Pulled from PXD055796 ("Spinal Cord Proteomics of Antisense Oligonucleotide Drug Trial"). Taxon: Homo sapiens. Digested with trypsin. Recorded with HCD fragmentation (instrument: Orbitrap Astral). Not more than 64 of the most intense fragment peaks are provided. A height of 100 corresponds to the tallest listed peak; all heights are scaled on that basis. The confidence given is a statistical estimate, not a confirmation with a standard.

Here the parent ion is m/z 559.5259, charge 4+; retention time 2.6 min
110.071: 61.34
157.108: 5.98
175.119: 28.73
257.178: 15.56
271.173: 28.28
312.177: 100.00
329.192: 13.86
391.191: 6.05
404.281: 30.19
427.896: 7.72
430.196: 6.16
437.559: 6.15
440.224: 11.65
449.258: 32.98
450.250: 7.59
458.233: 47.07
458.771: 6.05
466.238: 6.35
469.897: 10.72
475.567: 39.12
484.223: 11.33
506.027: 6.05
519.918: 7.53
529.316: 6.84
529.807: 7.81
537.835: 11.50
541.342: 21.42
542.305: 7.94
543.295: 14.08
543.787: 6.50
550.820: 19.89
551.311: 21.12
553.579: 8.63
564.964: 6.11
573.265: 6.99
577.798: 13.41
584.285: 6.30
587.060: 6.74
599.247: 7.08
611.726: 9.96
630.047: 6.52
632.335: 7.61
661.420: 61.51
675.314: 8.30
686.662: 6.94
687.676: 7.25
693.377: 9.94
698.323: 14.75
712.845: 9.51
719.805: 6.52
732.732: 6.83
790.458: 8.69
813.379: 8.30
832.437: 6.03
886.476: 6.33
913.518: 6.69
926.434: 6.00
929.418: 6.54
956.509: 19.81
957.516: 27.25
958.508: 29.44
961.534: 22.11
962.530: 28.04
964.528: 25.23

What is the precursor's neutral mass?
It is 2234.074 Da, since (m/z − 1.00728) × 4 gives that value.

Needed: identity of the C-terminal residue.
That is arginine (R).

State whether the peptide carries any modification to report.
Yes, modified as follows: a TMTpro tag on the N-terminus and deamidation on N15.

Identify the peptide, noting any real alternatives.
[+304.2071]-VHLENMGSHDIVDGN[+0.9840]HR
Match probability: 0.98

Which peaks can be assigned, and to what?
immonium H (110.071), y1-H2O (157.108), y1 (175.119), b2^2 (271.173), y2 (312.177), b1 (404.281), b5^2 (449.258), b10^3 (475.567), y4 (484.223), b2 (541.342), b7^2 (543.295), b8-H2O^2 (577.798), y5 (599.247), b16^3 (687.676), y6 (698.323), b10^2 (712.845), y8 (926.434)

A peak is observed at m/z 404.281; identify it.
m/z 404.281, ion b1, the first residue (V), charge 1+.

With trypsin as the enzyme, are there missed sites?
No missed cleavages.